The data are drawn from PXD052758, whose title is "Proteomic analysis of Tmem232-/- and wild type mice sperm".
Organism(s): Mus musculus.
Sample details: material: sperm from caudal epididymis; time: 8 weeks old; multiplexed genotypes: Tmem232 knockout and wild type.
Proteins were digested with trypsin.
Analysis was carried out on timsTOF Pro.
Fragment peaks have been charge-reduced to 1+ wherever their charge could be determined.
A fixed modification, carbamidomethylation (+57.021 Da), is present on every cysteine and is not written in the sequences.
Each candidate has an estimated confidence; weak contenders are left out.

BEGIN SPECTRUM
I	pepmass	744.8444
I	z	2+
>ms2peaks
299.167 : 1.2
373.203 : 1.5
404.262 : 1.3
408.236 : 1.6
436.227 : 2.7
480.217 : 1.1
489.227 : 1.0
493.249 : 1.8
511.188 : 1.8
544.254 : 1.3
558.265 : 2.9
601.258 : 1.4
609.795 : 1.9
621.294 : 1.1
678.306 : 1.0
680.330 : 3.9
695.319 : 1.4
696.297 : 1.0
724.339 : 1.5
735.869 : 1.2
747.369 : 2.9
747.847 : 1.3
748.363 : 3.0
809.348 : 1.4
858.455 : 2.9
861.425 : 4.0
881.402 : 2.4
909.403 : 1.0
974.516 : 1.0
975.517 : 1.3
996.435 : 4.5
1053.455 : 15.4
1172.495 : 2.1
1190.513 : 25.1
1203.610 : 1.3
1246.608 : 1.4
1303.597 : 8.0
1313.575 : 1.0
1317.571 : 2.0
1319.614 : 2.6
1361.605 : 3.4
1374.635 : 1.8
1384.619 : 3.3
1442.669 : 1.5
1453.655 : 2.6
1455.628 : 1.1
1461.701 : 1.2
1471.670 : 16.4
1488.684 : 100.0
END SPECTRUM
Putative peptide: NALHGSNDFAASER
How sure: almost certain, 99%
Lower-ranked matches: none in contention
Monoisotopic mass: 1487.6753 Da
Intensity explained: 69%
Bond coverage: 7 of 13
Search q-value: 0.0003
Source protein: Nucleoside diphosphate kinase homolog 5 (Nme5, Q99MH5)
Protein positions: 124-137
Order not fixed by the main ion series: N7-D8, F9-R14
Fragment annotation: 299.167 is b3+ | 408.236 is a4+ | 436.227 is b4+ | 493.249 is b5+ | 680.330 is y6+ | 809.348 is b8+ | 909.403 is y8+ | 996.435 is y9+ | 1053.455 is y10+ | 1172.495 is y11-H2O+ | 1190.513 is y11+ | 1303.597 is y12+ | 1374.635 is y13+ | 1488.684 is precursor+